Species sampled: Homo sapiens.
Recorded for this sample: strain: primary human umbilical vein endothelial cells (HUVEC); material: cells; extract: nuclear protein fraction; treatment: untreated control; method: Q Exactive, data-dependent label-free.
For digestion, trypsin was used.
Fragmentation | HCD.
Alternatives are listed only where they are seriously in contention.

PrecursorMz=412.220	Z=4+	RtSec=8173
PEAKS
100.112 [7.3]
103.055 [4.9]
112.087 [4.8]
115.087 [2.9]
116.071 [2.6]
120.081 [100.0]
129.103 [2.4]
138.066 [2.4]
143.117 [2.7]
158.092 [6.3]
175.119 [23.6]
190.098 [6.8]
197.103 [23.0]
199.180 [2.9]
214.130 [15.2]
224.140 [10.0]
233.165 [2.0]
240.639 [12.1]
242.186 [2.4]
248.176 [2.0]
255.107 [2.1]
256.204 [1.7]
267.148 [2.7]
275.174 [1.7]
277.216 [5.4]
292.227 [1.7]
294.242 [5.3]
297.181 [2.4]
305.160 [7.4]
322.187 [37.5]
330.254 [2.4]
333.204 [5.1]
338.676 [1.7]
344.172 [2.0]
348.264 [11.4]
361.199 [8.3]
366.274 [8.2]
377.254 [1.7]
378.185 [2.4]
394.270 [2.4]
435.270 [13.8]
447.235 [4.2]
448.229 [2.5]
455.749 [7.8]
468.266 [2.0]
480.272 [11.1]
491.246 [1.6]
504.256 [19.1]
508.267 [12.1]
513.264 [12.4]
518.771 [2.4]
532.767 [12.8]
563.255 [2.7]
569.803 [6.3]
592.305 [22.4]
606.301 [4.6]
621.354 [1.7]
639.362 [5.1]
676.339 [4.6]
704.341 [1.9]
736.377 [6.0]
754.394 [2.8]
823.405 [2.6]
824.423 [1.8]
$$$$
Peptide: GRFFLDRDGFLFR
How sure: fair, 80%
Runners-up: GRFFIDRDGFLFR (speculative, 20%)
Annotation for the first candidate:
112.087  R-NH3 immonium
120.081  F immonium
158.092  y_1-NH3
175.119  y_1
197.103  b_2-NH3
214.130  b_2
305.160  y_2-NH3
322.187  y_2
333.204  a_3
344.172  b_3-NH3
361.199  b_3
435.270  y_3
447.235  y_7-NH3++
455.749  y_7++
480.272  a_4
504.256  b_8++
508.267  b_4
513.264  y_8++
532.767  b_9++
569.803  y_9++
606.301  b_10++
621.354  b_5
639.362  y_5
736.377  b_6
754.394  y_6